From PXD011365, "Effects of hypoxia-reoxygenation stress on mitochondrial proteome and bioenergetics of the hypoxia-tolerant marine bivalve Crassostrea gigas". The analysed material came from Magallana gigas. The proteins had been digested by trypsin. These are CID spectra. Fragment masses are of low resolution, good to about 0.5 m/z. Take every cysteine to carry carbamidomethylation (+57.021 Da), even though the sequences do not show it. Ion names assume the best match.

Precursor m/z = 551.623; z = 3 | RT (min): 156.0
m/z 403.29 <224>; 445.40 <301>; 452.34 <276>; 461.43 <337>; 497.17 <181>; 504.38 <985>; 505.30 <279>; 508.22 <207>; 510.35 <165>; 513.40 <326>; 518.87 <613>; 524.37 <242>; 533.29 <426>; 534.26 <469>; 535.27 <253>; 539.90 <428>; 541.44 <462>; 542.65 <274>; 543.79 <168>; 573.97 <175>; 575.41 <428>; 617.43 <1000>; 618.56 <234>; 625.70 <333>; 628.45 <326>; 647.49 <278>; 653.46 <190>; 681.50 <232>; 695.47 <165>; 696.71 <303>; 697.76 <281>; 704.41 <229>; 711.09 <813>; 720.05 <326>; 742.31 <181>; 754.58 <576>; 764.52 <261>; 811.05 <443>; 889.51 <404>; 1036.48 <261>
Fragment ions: y3 = 403.29; y4 = 504.38; y5 = 617.43; y6 = 764.52; y8^2 = 513.40; y12^2 = 720.05; b6 = 628.45; b7 = 742.31; b8 = 889.51; b8^2 = 445.40; b9 = 1036.48; b9^2 = 518.87; b10^2 = 575.41; y11-H2O^2 = 653.46; b12-H2O^2 = 681.50; y4 13C = 505.30; y5 13C = 618.56
Match: TIDQAVNFFLTEVR
ID confidence: 90%
Close rivals: nothing close
Chemical formula: C75H117N19O23; Calculated monoisotopic mass: 1651.8570 Da; Protein match: Large ribosomal subunit protein mL50 (CGI_10008410, K1Q9L1); Residues: 145-158; Protein's organism: Magallana gigas; Precursor neutral mass: 1651.847 Da